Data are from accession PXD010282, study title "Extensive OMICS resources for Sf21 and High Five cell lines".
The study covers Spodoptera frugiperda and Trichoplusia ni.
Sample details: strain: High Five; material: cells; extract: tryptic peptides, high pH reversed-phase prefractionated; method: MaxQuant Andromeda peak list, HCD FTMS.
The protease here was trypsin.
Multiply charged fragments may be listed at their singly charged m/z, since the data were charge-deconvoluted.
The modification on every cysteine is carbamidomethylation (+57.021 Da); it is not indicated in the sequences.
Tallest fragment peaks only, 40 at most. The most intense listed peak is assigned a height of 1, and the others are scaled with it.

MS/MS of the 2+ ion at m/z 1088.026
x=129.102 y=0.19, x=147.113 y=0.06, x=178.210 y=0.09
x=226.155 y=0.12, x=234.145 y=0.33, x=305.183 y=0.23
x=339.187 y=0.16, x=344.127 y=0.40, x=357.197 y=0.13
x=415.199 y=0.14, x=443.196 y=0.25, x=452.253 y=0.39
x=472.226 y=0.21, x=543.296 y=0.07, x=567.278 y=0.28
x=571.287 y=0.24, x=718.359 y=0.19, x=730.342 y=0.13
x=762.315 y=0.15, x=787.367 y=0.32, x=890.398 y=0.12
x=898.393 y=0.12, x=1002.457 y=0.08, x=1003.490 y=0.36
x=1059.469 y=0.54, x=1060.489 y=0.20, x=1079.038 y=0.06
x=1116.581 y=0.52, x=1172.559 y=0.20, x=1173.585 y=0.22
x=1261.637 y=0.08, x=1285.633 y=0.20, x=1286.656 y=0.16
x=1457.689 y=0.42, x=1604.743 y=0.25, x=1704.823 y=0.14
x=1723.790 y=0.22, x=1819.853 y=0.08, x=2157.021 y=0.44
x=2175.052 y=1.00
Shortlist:
1. KPMDVFGDLLGSQGYDFASK | 0.99
Modified residues: none
Calculated mass: 2174.0354 Da
Share of listed intensity explained: 85%
Cleavages seen: 16 of 19
Measured neutral mass: 2174.037 Da
Peak annotations: 129.10 -> y1-H2O, 147.11 -> y1, 226.16 -> b2, 234.15 -> y2, 305.18 -> y3, 339.19 -> b3-H2O, 344.13 -> int(PMD), 357.20 -> b3, 443.20 -> int(PMDV), 452.25 -> y4, 472.23 -> b4, 543.30 -> a5, 567.28 -> y5, 571.29 -> b5, 718.36 -> b6, 730.34 -> y6, 787.37 -> y7, 890.40 -> b8, 898.39 -> y8-NH3, 1002.46 -> y9, 1003.49 -> b9, 1059.47 -> y10, 1079.04 -> parent-H2O++, 1116.58 -> b10, 1172.56 -> y11, 1173.59 -> b11, 1285.63 -> y12, 1457.69 -> y14, 1604.74 -> y15, 1723.79 -> b16, 2175.05 -> parent